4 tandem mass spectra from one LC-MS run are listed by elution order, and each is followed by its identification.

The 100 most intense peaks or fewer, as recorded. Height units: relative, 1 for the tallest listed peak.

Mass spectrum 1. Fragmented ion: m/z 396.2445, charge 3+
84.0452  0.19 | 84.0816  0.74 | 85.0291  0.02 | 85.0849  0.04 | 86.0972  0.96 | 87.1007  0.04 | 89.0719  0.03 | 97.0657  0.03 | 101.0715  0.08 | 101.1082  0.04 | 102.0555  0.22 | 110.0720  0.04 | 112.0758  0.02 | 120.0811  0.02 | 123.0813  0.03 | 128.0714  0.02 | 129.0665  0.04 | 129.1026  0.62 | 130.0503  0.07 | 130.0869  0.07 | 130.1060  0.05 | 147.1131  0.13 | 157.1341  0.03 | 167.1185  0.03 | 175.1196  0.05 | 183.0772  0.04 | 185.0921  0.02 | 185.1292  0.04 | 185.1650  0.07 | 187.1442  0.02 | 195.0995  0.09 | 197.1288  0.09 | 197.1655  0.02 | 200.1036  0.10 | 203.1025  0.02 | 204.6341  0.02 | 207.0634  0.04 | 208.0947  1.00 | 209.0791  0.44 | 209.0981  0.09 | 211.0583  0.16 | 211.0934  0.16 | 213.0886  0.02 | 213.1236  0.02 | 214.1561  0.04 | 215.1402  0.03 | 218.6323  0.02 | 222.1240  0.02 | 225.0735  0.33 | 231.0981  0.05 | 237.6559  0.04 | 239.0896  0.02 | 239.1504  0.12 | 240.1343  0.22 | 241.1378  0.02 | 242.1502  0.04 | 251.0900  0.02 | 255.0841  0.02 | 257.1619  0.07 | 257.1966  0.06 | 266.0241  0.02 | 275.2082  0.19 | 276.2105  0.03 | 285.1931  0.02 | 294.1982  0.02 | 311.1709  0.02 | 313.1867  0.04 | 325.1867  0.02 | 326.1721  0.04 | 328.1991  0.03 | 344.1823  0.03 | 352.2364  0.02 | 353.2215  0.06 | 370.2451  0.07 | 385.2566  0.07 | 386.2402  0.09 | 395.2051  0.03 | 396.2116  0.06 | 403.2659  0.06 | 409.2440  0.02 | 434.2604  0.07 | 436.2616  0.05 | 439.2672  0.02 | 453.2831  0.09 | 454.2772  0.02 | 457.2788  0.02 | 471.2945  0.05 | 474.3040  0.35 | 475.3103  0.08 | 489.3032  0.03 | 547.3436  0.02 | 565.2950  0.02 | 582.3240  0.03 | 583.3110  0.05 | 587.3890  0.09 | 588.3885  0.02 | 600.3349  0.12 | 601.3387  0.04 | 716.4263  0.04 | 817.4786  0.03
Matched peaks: 147.1131 y(1)+, 275.2082 y(2)+, 403.2659 y(3)+, 474.3040 y(4)+, 237.6559 y(4)++, 587.3890 y(5)+, 294.1982 y(5)++, 716.4263 y(6)+, 817.4786 y(7)+, 409.2440 y(7)++, 257.1619 b(2)+, 370.2451 b(3)+, 471.2945 b(4)+, 600.3349 b(5)+, 129.1026 y(1)-H2O+, 130.0869 y(1)-NH3+, 257.1966 y(2)-H2O+, 385.2566 y(3)-H2O+, 386.2402 y(3)-NH3+, 457.2788 y(4)-NH3+, 239.1504 b(2)-H2O+, 240.1343 b(2)-NH3+, 120.0811 b(2)-H2O++, 352.2364 b(3)-H2O+, 353.2215 b(3)-NH3+, 453.2831 b(4)-H2O+, 582.3240 b(5)-H2O+, 583.3110 b(5)-NH3+, 101.1082 a(1)+, 313.1867 int IAQ, 326.1721 int LTE-H2O, 328.1991 int AQK, 344.1823 int LTE, 84.0452 Imm-E-H2O, 84.0816 Imm-K-NH3, 86.0972 Imm-L/I, 101.0715 Imm-Q, 102.0555 Imm-E, 85.0849 Imm-K-NH3 13C, 87.1007 Imm-L/I 13C, 130.1060 y(1)-H2O+ 13C, 241.1378 b(2)-NH3+ 13C, 276.2105 y(2)+ 13C, 475.3103 y(4)+ 13C, 588.3885 y(5)+ 13C, 601.3387 b(5)+ 13C
Top hit: KQLTEIAQKK
Certainty: firm

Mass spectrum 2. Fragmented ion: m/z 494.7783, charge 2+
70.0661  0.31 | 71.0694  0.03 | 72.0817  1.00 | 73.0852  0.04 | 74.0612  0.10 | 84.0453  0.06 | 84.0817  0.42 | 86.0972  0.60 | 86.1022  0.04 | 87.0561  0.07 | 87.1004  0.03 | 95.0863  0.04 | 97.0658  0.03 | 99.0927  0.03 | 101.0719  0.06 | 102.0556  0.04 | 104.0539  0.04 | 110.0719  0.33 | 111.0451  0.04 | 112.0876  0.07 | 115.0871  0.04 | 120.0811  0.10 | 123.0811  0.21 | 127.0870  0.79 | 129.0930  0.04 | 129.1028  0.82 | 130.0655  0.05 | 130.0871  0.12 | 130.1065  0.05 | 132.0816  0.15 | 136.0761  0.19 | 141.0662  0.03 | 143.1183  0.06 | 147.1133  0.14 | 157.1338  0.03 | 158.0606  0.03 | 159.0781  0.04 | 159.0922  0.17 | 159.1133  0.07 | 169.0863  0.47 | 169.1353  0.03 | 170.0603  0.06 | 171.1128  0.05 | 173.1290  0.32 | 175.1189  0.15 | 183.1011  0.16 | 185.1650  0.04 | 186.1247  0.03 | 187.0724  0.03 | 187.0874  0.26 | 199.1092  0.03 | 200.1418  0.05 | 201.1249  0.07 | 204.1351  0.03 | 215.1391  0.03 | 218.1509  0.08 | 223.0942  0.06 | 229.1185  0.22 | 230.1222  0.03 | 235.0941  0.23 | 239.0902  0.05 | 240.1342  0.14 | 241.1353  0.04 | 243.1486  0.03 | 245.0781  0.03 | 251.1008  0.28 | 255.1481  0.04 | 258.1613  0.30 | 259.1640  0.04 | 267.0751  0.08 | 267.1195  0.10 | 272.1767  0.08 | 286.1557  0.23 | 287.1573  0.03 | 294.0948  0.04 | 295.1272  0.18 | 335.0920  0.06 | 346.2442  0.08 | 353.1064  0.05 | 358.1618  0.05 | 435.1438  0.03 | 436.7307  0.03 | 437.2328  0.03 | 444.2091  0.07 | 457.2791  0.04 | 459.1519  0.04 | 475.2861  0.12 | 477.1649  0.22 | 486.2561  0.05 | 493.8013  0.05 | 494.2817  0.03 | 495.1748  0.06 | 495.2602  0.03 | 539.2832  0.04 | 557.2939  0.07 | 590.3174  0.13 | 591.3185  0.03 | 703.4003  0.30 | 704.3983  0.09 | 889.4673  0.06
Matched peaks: 147.1133 y(1)+, 218.1509 y(2)+, 346.2442 y(3)+, 475.2861 y(4)+, 590.3174 y(5)+, 703.4003 y(6)+, 889.4673 y(7)+, 286.1557 b(2)+, 129.1028 y(1)-H2O+, 130.0871 y(1)-NH3+, 200.1418 y(2)-H2O+, 201.1249 y(2)-NH3+, 457.2791 y(4)-H2O+, 436.7307 y(7)-NH3++, 258.1613 a(2)+, 358.1618 int LDE, 444.2091 int DEKA, 486.2561 int LDEK, 72.0817 Imm-V, 84.0453 Imm-E-H2O, 84.0817 Imm-K-NH3, 86.0972 Imm-L/I, 102.0556 Imm-E, 159.0922 Imm-W, 73.0852 Imm-V 13C, 87.1004 Imm-L/I 13C, 130.1065 y(1)-H2O+ 13C, 259.1640 a(2)+ 13C, 287.1573 b(2)+ 13C, 437.2328 y(7)-NH3++ 13C, 591.3185 y(5)+ 13C, 704.3983 y(6)+ 13C
Top hit: VWLDEKAK
Certainty: firm

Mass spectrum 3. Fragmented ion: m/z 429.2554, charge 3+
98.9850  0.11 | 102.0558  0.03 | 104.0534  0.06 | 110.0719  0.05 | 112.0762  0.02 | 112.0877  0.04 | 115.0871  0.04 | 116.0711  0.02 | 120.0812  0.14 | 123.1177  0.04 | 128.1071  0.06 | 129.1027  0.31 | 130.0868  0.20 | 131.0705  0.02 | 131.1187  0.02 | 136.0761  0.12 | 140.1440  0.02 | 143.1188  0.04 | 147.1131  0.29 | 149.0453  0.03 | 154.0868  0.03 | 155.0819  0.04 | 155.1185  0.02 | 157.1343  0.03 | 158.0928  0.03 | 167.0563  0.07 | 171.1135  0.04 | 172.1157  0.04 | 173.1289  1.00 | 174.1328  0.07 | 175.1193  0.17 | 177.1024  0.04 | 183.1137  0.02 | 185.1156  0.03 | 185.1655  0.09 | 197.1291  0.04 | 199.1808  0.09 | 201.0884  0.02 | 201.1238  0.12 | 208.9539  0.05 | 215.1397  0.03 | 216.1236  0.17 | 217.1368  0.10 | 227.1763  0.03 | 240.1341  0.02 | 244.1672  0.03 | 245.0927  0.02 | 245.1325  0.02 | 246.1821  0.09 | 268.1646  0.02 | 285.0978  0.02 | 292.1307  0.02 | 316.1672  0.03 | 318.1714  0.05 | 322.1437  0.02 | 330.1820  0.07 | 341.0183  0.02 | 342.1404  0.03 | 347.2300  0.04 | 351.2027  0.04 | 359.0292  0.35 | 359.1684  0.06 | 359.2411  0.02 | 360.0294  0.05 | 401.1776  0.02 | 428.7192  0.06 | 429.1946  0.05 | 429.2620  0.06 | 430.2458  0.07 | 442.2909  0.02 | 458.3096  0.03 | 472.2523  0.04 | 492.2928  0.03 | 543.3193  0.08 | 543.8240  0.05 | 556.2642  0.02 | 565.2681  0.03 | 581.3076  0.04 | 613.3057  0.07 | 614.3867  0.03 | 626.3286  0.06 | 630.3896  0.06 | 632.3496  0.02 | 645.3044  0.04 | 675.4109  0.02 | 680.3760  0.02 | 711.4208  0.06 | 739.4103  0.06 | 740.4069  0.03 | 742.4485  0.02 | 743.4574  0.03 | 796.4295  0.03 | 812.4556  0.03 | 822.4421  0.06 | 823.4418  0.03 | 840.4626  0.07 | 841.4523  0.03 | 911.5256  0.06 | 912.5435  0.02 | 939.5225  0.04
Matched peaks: 147.1131 y(1)+, 246.1821 y(2)+, 347.2300 y(3)+, 614.3867 y(6)+, 442.2909 y(8)++, 543.3193 y(10)++, 201.1238 b(2)+, 939.5225 b(9)+, 129.1027 y(1)-H2O+, 130.0868 y(1)-NH3+, 183.1137 b(2)-H2O+, 173.1289 a(2)+, 268.1646 int LPG, 359.1684 int SDR, 472.2523 int LSDR, 112.0877 Imm-R-NH3, 174.1328 a(2)+ 13C, 543.8240 y(10)++ 13C
Top hit: SLSDRLPGITVK
Certainty: firm

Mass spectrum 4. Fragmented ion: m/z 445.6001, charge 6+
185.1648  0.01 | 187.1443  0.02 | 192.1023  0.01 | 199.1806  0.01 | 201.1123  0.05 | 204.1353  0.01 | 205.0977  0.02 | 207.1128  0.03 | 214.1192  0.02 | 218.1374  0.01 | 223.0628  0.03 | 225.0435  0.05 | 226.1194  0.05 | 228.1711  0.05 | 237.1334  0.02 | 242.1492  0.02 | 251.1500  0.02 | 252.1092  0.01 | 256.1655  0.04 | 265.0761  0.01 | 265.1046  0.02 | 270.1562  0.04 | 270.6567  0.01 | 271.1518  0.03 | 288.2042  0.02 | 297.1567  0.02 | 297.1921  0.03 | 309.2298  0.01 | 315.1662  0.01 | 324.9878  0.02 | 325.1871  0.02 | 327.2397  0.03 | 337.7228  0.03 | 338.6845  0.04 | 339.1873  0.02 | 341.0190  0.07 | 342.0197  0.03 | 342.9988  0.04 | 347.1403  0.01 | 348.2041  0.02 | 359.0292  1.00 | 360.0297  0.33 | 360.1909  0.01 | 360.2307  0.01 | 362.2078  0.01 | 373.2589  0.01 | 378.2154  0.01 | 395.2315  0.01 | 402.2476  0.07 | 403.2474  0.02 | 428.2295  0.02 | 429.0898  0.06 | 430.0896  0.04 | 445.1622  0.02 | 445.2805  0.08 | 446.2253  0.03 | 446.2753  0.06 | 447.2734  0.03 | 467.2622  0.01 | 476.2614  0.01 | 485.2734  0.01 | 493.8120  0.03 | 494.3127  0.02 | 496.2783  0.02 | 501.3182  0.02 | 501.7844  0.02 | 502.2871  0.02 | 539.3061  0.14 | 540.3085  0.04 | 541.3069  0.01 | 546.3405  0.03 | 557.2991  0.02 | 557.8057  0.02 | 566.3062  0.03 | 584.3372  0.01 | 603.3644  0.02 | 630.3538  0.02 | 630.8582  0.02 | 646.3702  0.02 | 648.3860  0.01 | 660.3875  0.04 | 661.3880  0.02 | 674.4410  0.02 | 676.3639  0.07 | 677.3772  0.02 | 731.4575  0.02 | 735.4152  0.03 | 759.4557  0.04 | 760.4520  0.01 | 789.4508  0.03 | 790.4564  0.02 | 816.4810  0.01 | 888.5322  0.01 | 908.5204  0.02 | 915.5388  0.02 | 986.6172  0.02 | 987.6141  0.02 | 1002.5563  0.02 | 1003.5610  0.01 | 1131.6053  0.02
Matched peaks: 288.2042 y(2)+, 402.2476 y(3)+, 539.3061 y(4)+, 270.1562 y(4)++, 676.3639 y(5)+, 338.6845 y(5)++, 789.4508 y(6)+, 395.2315 y(6)++, 1002.5563 y(9)+, 501.7844 y(9)++, 1131.6053 y(10)+, 566.3062 y(10)++, 630.3538 y(11)++, 496.2783 y(14)+++, 429.0898 y(25)^6, 228.1711 b(2)+, 327.2397 b(3)+, 674.4410 b(6)+, 337.7228 b(6)++, 986.6172 b(10)+, 493.8120 b(10)++, 557.2991 y(10)-H2O++, 309.2298 b(3)-H2O+, 204.1353 b(4)-NH3++, 214.1192 int VGG, 226.1194 int PAG, 256.1655 int VVG, 297.1567 int KEG-H2O, 315.1662 int KEG, 325.1871 int GVPA, 348.2041 int PIH, 447.2734 int VPIH, 546.3405 int PIHVV, 603.3644 int PIHVVG, 270.6567 y(4)++ 13C, 339.1873 y(5)++ 13C, 403.2474 y(3)+ 13C, 494.3127 b(10)++ 13C, 502.2871 y(9)++ 13C, 540.3085 y(4)+ 13C, 541.3069 y(4)+ 13C2, 557.8057 y(10)-H2O++ 13C, 630.8582 y(11)++ 13C, 790.4564 y(6)+ 13C, 987.6141 b(10)+ 13C, 1003.5610 y(9)+ 13C
Top hit: VKVPIHVVGGVPAGVKEGGVLHHNLR
Certainty: firm

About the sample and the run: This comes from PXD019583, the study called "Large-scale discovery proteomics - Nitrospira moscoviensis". The origin of the sample is Nitrospira moscoviensis. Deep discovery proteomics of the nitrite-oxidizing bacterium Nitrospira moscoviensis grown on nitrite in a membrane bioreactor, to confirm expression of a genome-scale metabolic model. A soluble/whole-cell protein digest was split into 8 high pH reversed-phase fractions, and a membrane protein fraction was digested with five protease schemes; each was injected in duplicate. Recorded for this sample: strain: M-1; genome: NZ_CP011801.1; material: cells; medium: NOB mineral salts medium with nitrite; setting: membrane bioreactor, steady state; extract: membrane protein fraction (DDM solubilised). Cleavage enzyme: trypsin. Measured on Q Exactive.